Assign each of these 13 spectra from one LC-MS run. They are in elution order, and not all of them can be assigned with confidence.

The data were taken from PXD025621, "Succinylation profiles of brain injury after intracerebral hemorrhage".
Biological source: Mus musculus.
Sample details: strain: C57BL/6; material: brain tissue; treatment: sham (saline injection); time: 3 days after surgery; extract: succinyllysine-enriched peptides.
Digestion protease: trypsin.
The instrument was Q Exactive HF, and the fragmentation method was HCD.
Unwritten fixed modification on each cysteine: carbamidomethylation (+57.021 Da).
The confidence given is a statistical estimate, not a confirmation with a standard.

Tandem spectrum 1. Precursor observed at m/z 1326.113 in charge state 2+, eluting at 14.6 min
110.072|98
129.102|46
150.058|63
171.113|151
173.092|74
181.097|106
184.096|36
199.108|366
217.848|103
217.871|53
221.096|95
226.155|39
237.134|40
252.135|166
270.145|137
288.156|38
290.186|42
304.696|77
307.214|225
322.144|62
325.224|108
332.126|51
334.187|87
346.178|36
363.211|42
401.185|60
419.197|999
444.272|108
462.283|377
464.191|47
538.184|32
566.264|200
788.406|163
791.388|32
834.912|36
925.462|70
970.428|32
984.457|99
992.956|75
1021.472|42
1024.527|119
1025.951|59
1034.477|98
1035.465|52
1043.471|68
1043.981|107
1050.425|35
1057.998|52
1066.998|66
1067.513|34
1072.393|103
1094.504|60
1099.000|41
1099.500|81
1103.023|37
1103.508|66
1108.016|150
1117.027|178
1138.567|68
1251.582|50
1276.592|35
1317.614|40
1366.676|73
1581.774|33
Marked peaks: y1 +M = 150.058, y2 +A = 221.096, y3 +T = 322.144, y4 +P = 419.197, y5 +F = 566.264, b2 +KP = 226.155, b3 +V = 325.224, b4 +H = 462.283, b7 +PND = 788.406, b8 +H = 925.462, b9 +V = 1024.527, b10 +N = 1138.567, b11 +K[Succinyl] = 1366.676, b13 +SQ = 1581.774, b13++ = 791.388, b14++ +S = 834.912, b17++ +SND = 992.956, b18++ +T = 1043.471, b19++ +F = 1117.027, b22++ +PTA = 1251.582, y4-H2O = 401.185, b3-H2O = 307.214, b4-H2O = 444.272, b17-NH3++ = 984.457, b18-H2O++ = 1034.477, b19-H2O++ = 1108.016, p-NH3++ = 1317.614, internal-PT-CO = 171.113, internal-TA = 173.092, internal-PT-H2O = 181.097, internal-PT = 199.108, internal-VH = 237.134, internal-PTA-H2O = 252.135, internal-PTA = 270.145, internal-PVH = 334.187, internal-TFP = 346.178, internal-HPND = 464.191, immonium H = 110.072, b18++ M+1 = 1043.981
Possible sequences: {"KPVHPNDHVNK[Succinyl]SQSSNDTFPTAM": 0.90}
Bond coverage: 16 of 22
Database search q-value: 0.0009
Cleavage: one end was not made by the enzyme

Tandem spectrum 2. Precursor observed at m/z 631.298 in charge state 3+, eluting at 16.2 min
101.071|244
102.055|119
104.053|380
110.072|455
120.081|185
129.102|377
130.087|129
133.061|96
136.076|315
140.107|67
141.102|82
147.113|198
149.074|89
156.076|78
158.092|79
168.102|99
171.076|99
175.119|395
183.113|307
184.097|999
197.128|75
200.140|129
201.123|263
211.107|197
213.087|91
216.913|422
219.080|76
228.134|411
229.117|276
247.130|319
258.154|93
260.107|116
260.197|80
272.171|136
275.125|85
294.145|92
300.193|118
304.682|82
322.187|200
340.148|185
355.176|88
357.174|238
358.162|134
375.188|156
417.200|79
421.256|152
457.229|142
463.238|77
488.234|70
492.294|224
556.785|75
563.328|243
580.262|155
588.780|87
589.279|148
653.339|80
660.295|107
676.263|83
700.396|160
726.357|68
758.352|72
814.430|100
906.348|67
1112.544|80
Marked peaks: y1 +R = 175.119, y2 +F = 322.187, y3 +V = 421.256, y4 +A = 492.294, y5 +A = 563.328, y6 +H = 700.396, y7 +N = 814.430, y10++ +SM[Oxidation]Q = 588.780, b2 +LN = 228.134, y1-NH3 = 158.092, y8-NH3++ = 463.238, y10-CH4SO++ = 556.785, y10-NH3++ = 580.262, y12-H2O++ = 758.352, b2-NH3 = 211.107, a2 = 200.140, immonium Q = 101.071, immonium M = 104.053, immonium H = 110.072, immonium F = 120.081
Possible sequences: {"LNMQ[Deamidated]K[Succinyl]SM[Oxidation]QNHAAVFR": 0.40, "LNMQK[Succinyl]SM[Oxidation]Q[Deamidated]NHAAVFR": 0.35, "LN[Deamidated]MQK[Succinyl]SM[Oxidation]QNHAAVFR": 0.10}

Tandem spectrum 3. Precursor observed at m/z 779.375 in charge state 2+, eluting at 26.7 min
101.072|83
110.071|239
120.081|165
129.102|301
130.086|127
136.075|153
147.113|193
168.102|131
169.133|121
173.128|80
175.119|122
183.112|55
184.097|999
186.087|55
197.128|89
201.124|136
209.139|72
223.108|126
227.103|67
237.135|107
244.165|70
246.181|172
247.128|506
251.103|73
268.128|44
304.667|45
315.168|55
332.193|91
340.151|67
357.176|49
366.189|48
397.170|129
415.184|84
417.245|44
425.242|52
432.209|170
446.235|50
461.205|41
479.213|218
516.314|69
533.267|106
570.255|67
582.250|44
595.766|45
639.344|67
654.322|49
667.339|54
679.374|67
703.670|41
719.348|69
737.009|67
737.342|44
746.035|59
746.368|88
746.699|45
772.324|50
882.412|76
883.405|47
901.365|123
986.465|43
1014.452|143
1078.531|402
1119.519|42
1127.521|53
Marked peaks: y1 +R = 175.119, y4 +PSS = 446.235, y5 +S = 533.267, y6 +W = 719.348, y7 +Y = 882.412, y9 +PV = 1078.531, b2 +SY = 251.103, b3 +K[Succinyl] = 479.213, b3-H2O = 461.205, a2 = 223.108, immonium Y = 136.075
Possible sequences: {"SYK[Succinyl]PVYWSPSSR selected as M+1": 0.90}
Bond coverage: 7 of 11
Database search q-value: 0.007

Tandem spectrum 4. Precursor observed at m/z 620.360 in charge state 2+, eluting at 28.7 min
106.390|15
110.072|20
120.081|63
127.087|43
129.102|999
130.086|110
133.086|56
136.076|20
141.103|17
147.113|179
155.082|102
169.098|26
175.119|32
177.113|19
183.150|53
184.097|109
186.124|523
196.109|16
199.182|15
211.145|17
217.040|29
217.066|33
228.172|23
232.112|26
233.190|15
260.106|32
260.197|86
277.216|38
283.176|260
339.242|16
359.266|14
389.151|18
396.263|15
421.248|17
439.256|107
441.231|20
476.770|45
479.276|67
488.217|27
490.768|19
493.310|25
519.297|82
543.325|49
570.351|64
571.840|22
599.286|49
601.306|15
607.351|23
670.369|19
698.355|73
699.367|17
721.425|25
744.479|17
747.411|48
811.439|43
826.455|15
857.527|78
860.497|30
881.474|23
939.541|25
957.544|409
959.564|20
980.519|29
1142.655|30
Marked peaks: y1 +K = 147.113, y2 +I = 260.197, y3 +V = 359.266, y4 +C = 519.297, y5 +K[Succinyl] = 747.411, y6 +L = 860.497, y7 +P = 957.544, y7++ = 479.276, y8++ +K = 543.325, y9 +G = 1142.655, y9++ = 571.840, b2 +PG = 155.082, b3 +K = 283.176, b5 +PL = 493.310, b6 +K[Succinyl] = 721.425, b7++ +C = 441.231, b8 +V = 980.519, b8++ = 490.768, y1-H2O = 129.102, y1-NH3 = 130.086, a2 = 127.087, internal-KPL = 339.242, internal-GKPL = 396.263, internal-PLK[Succinyl] = 439.256, internal-K[Succinyl]CV = 488.217, internal-PLK[Succinyl]C = 599.286, internal-LK[Succinyl]CV = 601.306, internal-PLK[Succinyl]CV = 698.355, internal-PLK[Succinyl]CVI = 811.439
Possible sequences: {"PGKPLK[Succinyl]CVIK": 0.90}
Bond coverage: 9 of 9
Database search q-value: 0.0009
Cleavage: one end was not made by the enzyme

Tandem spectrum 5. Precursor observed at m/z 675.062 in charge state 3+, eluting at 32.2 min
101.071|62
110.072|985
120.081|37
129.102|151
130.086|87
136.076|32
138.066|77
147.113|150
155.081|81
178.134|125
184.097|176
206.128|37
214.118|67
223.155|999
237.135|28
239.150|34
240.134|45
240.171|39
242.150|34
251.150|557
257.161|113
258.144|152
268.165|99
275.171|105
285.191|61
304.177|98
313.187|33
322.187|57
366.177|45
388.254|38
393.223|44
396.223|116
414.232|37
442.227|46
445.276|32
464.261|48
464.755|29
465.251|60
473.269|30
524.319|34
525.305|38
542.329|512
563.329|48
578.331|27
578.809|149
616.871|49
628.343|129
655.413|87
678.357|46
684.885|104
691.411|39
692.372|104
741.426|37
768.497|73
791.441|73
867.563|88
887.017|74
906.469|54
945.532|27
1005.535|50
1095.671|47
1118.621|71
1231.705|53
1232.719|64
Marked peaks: y1 +K = 147.113, y2 +Q = 275.171, y3 +L = 388.254, y4 +G = 445.276, y5 +P = 542.329, y6 +L = 655.413, y7 +L = 768.497, y8 +V = 867.563, y9 +K[Succinyl] = 1095.671, y10++ +H = 616.871, y16++ = 887.017, b2 +HI = 251.150, b3 +A = 322.187, b4 +A = 393.223, b5 +A = 464.261, b6 +V = 563.329, b7 +E = 692.372, b8 +V = 791.441, b8++ = 396.223, b9++ +H = 464.755, b10++ +K[Succinyl] = 578.809, b11++ +V = 628.343, b12++ +L = 684.885, b13++ +L = 741.426, y1-H2O = 129.102, y1-NH3 = 130.086, y2-H2O = 257.161, y2-NH3 = 258.144, y5-NH3 = 525.305, b3-H2O = 304.177, a2 = 223.155, internal-PG = 155.081, internal-AAA = 214.118, internal-VH = 237.135, internal-LQ = 242.150, internal-LPG = 268.165, internal-AAAV = 313.187, internal-HK[Succinyl] = 366.177, internal-HK[Succinyl]VL = 578.331, immonium Q = 101.071, immonium H = 110.072
Possible sequences: {"HIAAAVEVHK[Succinyl]VLLPGLQK": 0.90}
Bond coverage: 16 of 17
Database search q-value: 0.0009
Cleavage: one end was not made by the enzyme

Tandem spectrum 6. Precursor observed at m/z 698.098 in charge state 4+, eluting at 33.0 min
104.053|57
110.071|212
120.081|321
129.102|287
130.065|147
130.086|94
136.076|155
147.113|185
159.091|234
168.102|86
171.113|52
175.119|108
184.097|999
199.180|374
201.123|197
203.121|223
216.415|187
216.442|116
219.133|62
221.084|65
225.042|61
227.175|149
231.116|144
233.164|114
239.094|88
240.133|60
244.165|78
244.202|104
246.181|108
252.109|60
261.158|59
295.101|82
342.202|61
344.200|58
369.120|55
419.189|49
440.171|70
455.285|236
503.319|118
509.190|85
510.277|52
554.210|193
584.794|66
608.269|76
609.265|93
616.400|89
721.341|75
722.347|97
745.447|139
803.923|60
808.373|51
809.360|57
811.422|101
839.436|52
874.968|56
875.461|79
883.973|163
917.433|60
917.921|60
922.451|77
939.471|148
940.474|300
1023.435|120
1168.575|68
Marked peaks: y1 +K = 147.113, y2 +V = 246.181, y5 +ASV = 503.319, y6 +I = 616.400, y7 +E = 745.447, y14++ = 883.973, b4 = 440.171, b5 +N = 554.210, b10 = 1023.435, y1-H2O = 129.102, y1-NH3 = 130.086, y14-H2O++ = 874.968, y14-NH3++ = 875.461, immonium H = 110.071, immonium W = 159.091
Possible sequences: {"ACAHNPTGVDPRPEQWK[Succinyl]EIASVVK": 0.40}

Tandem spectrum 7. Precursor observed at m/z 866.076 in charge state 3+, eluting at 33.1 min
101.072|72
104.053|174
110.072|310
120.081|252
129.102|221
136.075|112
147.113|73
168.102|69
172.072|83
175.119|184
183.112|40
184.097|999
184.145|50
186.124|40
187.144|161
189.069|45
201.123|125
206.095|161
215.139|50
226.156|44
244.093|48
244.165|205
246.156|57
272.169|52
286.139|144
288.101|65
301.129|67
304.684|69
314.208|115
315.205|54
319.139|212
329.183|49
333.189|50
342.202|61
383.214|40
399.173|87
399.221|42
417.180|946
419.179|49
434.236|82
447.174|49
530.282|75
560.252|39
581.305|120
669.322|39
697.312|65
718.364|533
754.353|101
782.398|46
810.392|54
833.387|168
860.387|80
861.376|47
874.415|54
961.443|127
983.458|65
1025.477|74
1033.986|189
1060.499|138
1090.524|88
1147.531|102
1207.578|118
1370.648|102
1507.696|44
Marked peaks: y1 +R = 175.119, y2 +A = 246.156, y3 +S = 333.189, y4 +T = 434.236, y5 +F = 581.305, y6 +H = 718.364, y7 +N[Deamidated] = 833.387, y8 +Q = 961.443, y10 +FV = 1207.578, y11 +Y = 1370.648, y12 +H = 1507.696, y12++ = 754.353, y16++ = 983.458, y17++ +T = 1033.986, y18++ +I = 1090.524, b2 +MG = 189.069, b3 +K[Succinyl] = 417.180, y17-NH3++ = 1025.477, b3-H2O = 399.173, p-NH3+++ = 860.387, internal-IT-CO = 187.144, internal-IT = 215.139, internal-QN[Deamidated] = 244.093, internal-GK[Succinyl] = 286.139, internal-HY = 301.129, internal-K[Succinyl]I-CO = 314.208, internal-K[Succinyl]I = 342.202, internal-GK[Succinyl]I = 399.221, internal-TSEE = 447.174, internal-K[Succinyl]ITS = 530.282, immonium Q = 101.072, immonium M = 104.053, immonium H = 110.072, immonium F = 120.081, immonium Y = 136.075
Possible sequences: {"MGK[Succinyl]ITSEELHYFVQN[Deamidated]HFTSAR": 0.40}

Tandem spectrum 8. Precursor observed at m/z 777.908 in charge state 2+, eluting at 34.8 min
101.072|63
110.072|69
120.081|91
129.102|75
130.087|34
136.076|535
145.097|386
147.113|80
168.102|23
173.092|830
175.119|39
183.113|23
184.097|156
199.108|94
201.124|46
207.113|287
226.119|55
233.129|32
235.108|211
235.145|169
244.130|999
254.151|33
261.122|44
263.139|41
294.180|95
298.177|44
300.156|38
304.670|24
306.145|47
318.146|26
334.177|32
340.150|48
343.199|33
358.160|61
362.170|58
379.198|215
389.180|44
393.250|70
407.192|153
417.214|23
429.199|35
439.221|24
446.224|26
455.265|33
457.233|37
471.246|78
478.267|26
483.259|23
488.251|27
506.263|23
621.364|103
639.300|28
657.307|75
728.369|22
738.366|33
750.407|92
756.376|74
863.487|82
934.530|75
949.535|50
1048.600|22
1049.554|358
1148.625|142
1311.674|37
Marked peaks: y1 +K = 147.113, y2 +F = 294.180, y3 +V = 393.250, y4 +K[Succinyl] = 621.364, y5 +E = 750.407, y6 +I = 863.487, y7 +A = 934.530, y8 +N[Deamidated] = 1049.554, y9 +V = 1148.625, y10 +Y = 1311.674, b2 +TA = 173.092, b3 +A = 244.130, b4 +Y = 407.192, b5 +V = 506.263, y1-H2O = 129.102, y1-NH3 = 130.087, b3-H2O = 226.119, b4-H2O = 389.180, b5-H2O = 488.251, a2 = 145.097, a4 = 379.198, a5 = 478.267, internal-AY-CO = 207.113, internal-AY = 235.108, internal-YV-CO = 235.145, internal-YV = 263.139, internal-N[Deamidated]AI = 300.156, internal-AAY = 306.145, internal-AYV = 334.177, internal-EK[Succinyl]-H2O = 340.150, internal-EK[Succinyl] = 358.160, internal-N[Deamidated]AIE = 429.199, internal-EK[Succinyl]V-H2O = 439.221, internal-EK[Succinyl]V = 457.233, internal-IEK[Succinyl] = 471.246, immonium F = 120.081, immonium Y = 136.076
Possible sequences: {"TAAYVN[Deamidated]AIEK[Succinyl]VFK": 0.90}
Bond coverage: 11 of 12

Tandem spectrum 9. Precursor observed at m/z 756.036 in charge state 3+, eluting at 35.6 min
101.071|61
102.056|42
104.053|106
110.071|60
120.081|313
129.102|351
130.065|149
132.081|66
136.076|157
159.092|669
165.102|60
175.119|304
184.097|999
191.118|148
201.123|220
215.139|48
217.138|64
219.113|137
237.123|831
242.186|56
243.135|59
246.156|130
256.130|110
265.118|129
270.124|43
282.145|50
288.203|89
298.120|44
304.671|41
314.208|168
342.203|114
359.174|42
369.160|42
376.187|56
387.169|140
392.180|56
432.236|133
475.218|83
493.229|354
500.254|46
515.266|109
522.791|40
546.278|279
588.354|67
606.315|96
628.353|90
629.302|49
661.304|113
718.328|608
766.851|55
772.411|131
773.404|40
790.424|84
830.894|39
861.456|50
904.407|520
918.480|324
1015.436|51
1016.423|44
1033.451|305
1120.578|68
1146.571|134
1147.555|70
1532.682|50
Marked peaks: y1 +R = 175.119, y2 +A = 246.156, y3 +W = 432.236, y4 +N = 546.278, y5 +N[Deamidated] = 661.304, y6 +G = 718.328, y7 +W = 904.407, y8 +E = 1033.451, y13++ = 766.851, y14++ +K = 830.894, b2 +TY = 265.118, b3 +K[Succinyl] = 493.229, b4 +L = 606.315, b9 = 1120.578, y8-H2O = 1015.436, y8-NH3 = 1016.423, b3-H2O = 475.218, a2 = 237.123, internal-IE-CO = 215.139, internal-LK = 242.186, internal-IE = 243.135, internal-PGT = 256.130, internal-K[Succinyl]L-CO = 314.208, internal-K[Succinyl]L = 342.203, internal-PGTM = 387.169, internal-YK[Succinyl] = 392.180, internal-PGTMI = 500.254, immonium E = 102.056, immonium M = 104.053, immonium Y = 136.076, immonium W = 159.092
Possible sequences: {"TYK[Succinyl]LKPGTMIEWGN[Deamidated]NWAR": 0.85}
Bond coverage: 13 of 17

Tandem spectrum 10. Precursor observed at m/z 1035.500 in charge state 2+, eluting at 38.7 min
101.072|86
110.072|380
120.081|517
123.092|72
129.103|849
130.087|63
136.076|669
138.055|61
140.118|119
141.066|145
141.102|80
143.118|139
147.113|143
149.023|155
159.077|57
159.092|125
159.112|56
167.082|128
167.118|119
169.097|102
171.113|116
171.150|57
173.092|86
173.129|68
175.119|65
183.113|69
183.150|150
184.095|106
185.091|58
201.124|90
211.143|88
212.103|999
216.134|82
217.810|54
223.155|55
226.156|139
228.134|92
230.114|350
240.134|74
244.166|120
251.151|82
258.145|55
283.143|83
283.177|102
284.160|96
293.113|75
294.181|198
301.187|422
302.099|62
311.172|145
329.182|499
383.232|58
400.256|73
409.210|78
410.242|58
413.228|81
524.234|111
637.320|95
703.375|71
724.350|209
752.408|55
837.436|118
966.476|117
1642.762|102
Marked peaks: y1 +K = 147.113, y2 +F = 294.181, y3 +D = 409.210, y4 +D = 524.234, y5 +L = 637.320, y6 +S = 724.350, y7 +L = 837.436, y8 +E = 966.476, y13 = 1642.762, b2 +GT = 159.077, b3 +A = 230.114, b4 +V = 329.182, y1-H2O = 129.103, y1-NH3 = 130.087, b2-H2O = 141.066, b3-H2O = 212.103, b4-H2O = 311.172, b5-H2O = 410.242, a4 = 301.187, internal-N[Deamidated]GE = 302.099, immonium F = 120.081
Possible sequences: {"GTAVVN[Deamidated]GEFK[Succinyl]ELSLDDFK": 0.90}
Bond coverage: 12 of 17

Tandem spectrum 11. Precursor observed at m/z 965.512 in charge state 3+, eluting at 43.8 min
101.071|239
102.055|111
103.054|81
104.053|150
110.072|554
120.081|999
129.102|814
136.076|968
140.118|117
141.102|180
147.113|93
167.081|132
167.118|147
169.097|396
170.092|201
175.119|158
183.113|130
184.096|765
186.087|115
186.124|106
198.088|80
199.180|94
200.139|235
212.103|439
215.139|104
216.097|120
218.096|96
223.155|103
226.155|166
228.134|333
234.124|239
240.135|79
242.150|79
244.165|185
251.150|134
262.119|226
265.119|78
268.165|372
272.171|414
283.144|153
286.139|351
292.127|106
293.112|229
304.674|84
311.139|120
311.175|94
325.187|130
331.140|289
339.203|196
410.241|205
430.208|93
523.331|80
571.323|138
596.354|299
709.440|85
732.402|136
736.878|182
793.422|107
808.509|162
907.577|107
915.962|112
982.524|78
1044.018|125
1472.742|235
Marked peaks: y1 +R = 175.119, y7 = 732.402, y9 +HI = 982.524, y13 = 1472.742, y13++ = 736.878, y14++ +L = 793.422, y19++ = 1044.018, b2 +GK[Succinyl] = 286.139, internal-AVA = 242.150, internal-PAV = 268.165, internal-PAVA = 339.203, internal-PAVAA = 410.241, immonium Q = 101.071, immonium E = 102.055, immonium H = 110.072, immonium Y = 136.076
Possible sequences: {"GK[Succinyl]PAVAALGDLTDLPTYEHIQAALSSR": 0.40}

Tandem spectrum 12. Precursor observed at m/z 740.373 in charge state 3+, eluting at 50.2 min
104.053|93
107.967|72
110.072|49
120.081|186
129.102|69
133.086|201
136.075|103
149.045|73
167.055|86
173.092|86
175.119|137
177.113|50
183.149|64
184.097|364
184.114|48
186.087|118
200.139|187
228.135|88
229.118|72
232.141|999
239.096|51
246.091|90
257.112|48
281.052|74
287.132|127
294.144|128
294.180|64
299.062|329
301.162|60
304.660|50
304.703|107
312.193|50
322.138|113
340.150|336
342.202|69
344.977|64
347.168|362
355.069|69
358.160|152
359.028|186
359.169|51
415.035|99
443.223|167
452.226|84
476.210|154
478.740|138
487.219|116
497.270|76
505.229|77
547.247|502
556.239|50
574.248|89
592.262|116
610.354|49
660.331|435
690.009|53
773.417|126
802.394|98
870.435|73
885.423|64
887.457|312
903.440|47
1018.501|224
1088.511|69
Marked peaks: y1 +R = 175.119, y2 +G = 232.141, y3 +N[Deamidated] = 347.168, y4 +E = 476.210, y5 +A = 547.247, y6 +L = 660.331, y7 +L = 773.417, y8 +N = 887.457, y9 +M = 1018.501, b2 +EK[Succinyl] = 358.160, b3 +F = 505.229, b4 +S = 592.262, b6 +PL = 802.394, b7 +T = 903.440, b7++ = 452.226, y8-NH3 = 870.435, b2-H2O = 340.150, b3-H2O = 487.219, b4-H2O = 574.248, b7-H2O++ = 443.223, b8-H2O++ = 478.740, internal-TA = 173.092, internal-AN = 186.087, internal-NL-CO = 200.139, internal-NL = 228.135, internal-MN = 246.091, internal-PLT-H2O = 294.180, internal-PLT = 312.193, internal-PLTAN = 497.270, internal-PLTANL = 610.354, immonium M = 104.053, immonium F = 120.081
Possible sequences: {"EK[Succinyl]FSPLTANLMNLLAEN[Deamidated]GR": 0.40}

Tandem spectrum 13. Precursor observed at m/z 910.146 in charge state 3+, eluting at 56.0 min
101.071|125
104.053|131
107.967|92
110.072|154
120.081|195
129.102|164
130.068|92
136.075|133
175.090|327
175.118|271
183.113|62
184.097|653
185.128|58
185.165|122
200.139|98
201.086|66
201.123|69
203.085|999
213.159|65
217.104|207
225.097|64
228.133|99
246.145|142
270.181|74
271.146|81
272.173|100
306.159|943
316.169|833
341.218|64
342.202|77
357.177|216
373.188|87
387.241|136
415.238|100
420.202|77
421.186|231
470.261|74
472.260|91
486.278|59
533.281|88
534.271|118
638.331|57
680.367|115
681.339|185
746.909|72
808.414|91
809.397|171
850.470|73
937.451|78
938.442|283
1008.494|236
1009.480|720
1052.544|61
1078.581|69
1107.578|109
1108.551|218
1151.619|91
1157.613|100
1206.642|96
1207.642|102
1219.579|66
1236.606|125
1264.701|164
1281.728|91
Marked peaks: y1 +R = 175.118, y2 +M = 306.159, y3 +N[Deamidated] = 421.186, y4 +L = 534.271, y5 +F = 681.339, y6 +Q = 809.397, y7 +E = 938.442, y8 +A = 1009.480, y9 +V = 1108.551, y10 +Q = 1236.606, b2 +MA = 203.085, b3 +L = 316.169, b4 +V = 415.238, b5 +G = 472.260, b11 = 1052.544, b12 +V = 1151.619, b13 +L = 1264.701, b14++ +K[Succinyl] = 746.909, y10-NH3 = 1219.579, a2 = 175.090, a4 = 387.241, internal-AL = 185.128, internal-LV-CO = 185.165, internal-QV-CO = 200.139, internal-AE = 201.086, internal-LV = 213.159, internal-SH = 225.097, internal-QV = 228.133, internal-LVG = 270.181, internal-ALVG = 341.218, internal-LK[Succinyl] = 342.202, internal-K[Succinyl]Q = 357.177, internal-LK[Succinyl]Q = 470.261, immonium Q = 101.071, immonium M = 104.053, immonium H = 110.072, immonium F = 120.081
Possible sequences: {"MALVGLGVSHSVLK[Succinyl]QVAEQFLN[Deamidated]MR": 0.90}
Bond coverage: 17 of 23